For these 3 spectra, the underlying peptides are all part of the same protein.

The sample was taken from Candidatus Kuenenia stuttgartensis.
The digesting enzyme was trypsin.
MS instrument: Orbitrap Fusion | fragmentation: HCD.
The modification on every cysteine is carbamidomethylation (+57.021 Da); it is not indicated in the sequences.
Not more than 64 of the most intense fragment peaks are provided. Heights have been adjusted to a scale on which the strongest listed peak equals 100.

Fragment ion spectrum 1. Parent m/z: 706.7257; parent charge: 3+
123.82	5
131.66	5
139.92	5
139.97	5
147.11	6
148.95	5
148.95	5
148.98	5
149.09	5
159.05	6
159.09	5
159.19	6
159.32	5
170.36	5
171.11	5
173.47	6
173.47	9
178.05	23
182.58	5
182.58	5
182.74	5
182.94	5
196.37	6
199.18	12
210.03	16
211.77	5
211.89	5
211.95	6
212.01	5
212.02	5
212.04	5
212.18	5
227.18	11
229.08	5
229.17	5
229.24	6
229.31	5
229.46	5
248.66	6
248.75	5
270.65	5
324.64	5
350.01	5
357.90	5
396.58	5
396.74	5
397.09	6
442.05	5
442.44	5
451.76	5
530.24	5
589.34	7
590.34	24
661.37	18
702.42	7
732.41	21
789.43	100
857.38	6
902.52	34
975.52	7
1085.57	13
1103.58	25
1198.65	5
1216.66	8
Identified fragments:
ion	m/z
y1 +K	147.11
y5	590.34
y6 +A	661.37
y7 +A	732.41
y8 +G	789.43
y9 +I	902.52
y9 2+	451.76
b2 +IL	227.18
b5 +FSQ	589.34
b6 +L	702.42
b9 +GTD	975.52
b11 +AG	1103.58
b12 +I	1216.66
b11-H2O	1085.57
b12-H2O	1198.65
a2	199.18
int LG	171.11
Interpretation: ILFSQLGTDAGIIGAAGCLLK
P(correct): 0.99
Alternatives: none

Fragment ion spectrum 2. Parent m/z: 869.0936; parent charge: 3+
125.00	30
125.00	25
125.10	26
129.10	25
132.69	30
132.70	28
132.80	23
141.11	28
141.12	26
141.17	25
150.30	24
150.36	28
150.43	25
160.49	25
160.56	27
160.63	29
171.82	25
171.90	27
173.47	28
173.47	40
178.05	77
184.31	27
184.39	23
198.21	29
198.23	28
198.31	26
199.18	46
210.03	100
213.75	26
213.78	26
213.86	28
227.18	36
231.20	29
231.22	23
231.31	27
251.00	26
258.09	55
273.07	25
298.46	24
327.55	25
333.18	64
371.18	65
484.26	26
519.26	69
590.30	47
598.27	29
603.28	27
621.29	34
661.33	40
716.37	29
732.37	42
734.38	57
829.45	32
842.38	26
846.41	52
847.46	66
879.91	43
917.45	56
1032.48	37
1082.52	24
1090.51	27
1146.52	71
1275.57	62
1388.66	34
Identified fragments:
ion	m/z
y3 +GEK	333.18
y4 +W	519.26
y5 +A	590.30
y6 +A	661.33
y7 +A	732.37
y8 +N	846.41
y9 +A	917.45
y10 +D	1032.48
y11 +N	1146.52
y12 +E	1275.57
y13 +L	1388.66
y16 2+ +PCI	879.91
b2 +II	227.18
b7	734.38
b8 +L	847.46
y1-H2O	129.10
b7-H2O	716.37
b8-H2O	829.45
a2	199.18
int LPC	371.18
int LPCI	484.26
Interpretation: IISDTFGLPCILENDANAAAWGEK
P(correct): 0.99
Alternatives: none

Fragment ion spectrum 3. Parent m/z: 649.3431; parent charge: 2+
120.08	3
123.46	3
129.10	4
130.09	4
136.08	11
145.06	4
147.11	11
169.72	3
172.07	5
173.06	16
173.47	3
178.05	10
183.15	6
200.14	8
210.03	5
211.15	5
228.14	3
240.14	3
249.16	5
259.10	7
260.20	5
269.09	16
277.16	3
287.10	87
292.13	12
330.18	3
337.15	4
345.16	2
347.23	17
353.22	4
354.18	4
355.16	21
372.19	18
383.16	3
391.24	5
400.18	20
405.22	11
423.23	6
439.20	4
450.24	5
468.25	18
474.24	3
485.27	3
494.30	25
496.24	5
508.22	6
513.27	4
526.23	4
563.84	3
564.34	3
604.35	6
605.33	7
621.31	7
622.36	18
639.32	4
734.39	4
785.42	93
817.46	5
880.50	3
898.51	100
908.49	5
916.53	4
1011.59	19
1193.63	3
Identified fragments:
ion	m/z
y1 +K	147.11
y2 +I	260.20
y3 +S	347.23
y4 +F	494.30
y5 +Q	622.36
y6 +Y	785.42
y7 +L	898.51
y8 +I	1011.59
b2 +DG	173.06
b3 +N	287.10
b4 +I	400.18
b5 +L	513.27
y1-H2O	129.10
y1-NH3	130.09
y5-H2O	604.35
y5-NH3	605.33
y7-H2O	880.50
b3-H2O	269.09
b4-NH3	383.16
b5-NH3	496.24
a2	145.06
a3	259.10
a4	372.19
a5	485.27
int GN	172.07
int NI-CO	200.14
int NI	228.14
int LY-CO	249.16
int LY	277.16
int YQ	292.13
int LYQ	405.22
int YQF	439.20
int YQFS	526.23
imm(F)	120.08
imm(Y)	136.08
Interpretation: DGNILYQFSIK
P(correct): 0.99
Alternatives: none

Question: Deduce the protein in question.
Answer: Glucokinase (GLK, Q1Q3C7, Kuenenia stuttgartiensis).

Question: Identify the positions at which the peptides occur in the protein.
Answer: DGNILYQFSIK (26-36), IISDTFGLPCILENDANAAAWGEK (103-126), ILFSQLGTDAGIIGAAGCLLK (296-316).

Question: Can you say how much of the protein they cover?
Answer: The peptides include 56 of the 322 residues of the protein (17%).